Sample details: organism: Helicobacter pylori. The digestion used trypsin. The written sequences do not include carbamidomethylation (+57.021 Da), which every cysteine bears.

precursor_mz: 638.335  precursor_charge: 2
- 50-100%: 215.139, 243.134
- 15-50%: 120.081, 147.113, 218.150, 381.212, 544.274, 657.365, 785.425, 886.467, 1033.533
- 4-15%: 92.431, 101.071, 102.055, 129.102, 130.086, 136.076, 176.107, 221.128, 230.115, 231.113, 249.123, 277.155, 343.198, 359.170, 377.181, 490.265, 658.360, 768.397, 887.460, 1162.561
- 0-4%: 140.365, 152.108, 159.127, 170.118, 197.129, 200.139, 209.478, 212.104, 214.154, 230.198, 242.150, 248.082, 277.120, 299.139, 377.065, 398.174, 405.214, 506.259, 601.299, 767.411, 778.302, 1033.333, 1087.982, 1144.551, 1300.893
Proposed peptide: LEFTQLYYAK
Match confidence: 0.99
Elemental formula: C62H90N12O17; Theoretical neutral mass: 1274.6547 Da; Intensity explained: 90%; From protein: Small ribosomal subunit protein uS8 (rpsH, P66621); Protein's organism: Helicobacter pylori; Precursor neutral mass: 1274.655 Da
Annotation: 147.113 is y1, 218.150 is y2, 381.212 is y3, 544.274 is y4, 657.365 is y5, 785.425 is y6, 886.467 is y7, 1033.533 is y8, 1162.561 is y9, 243.134 is b2, 129.102 is y1-H2O, 130.086 is y1-NH3, 200.139 is y2-H2O, 768.397 is y6-NH3, 1144.551 is y9-H2O, 601.299 is b5-H2O, 215.139 is a2, 212.104 is int. TQ-H2O, 214.154 is int. QL-CO, 221.128 is int. FT-CO, 230.115 is int. TQ, 231.113 is int. FT-H2O, 242.150 is int. QL, 249.123 is int. FT, 277.120 is int. EF, 277.155 is int. LY, 343.198 is int. TQL, 359.170 is int. FTQ-H2O, 377.181 is int. FTQ, 405.214 is int. QLY, 490.265 is int. FTQL, 506.259 is int. TQLY, 101.071 is imm Q, 102.055 is imm E, 120.081 is imm F, 136.076 is imm Y